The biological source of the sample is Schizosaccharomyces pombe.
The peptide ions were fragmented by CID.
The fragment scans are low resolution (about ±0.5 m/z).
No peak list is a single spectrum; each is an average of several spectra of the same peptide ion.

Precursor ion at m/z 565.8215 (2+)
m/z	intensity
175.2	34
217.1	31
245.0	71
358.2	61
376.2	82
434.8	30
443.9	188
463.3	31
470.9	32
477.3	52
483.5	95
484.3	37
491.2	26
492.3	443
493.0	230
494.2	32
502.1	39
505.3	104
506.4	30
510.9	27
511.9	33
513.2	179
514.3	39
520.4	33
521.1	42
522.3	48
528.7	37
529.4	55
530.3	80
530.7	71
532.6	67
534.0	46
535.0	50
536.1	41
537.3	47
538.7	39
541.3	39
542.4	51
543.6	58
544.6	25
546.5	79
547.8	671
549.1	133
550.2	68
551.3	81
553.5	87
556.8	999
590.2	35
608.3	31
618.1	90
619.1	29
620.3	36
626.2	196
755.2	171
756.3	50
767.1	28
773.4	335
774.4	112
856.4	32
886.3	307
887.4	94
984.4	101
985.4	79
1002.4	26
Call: FPLFIHTQK (near certain, 99%)
Modified residues: none
Elemental formula: C56H83N13O12
Monoisotopic mass: 1129.6284 Da
Cleavages seen: 8 of 8
Order taken from the database: none
Peak identities: y3 at 376.2, y4 at 513.2, y5 at 626.2, y6 at 773.4, y7 at 886.3, y7^2 at 443.9, y8^2 at 492.3, b2 at 245.0, b4 at 505.3, b5 at 618.1, b6 at 755.2, b7 at 856.4, b8 at 984.4, b8^2 at 493.0, y5-H2O at 608.3, a2 at 217.1, parent-H2O^2 at 556.8, b4 M+1 at 506.4, y4 M+1 at 514.3, b5 M+1 at 619.1, y6 M+1 at 774.4, y7 M+1 at 887.4, b8 M+1 at 985.4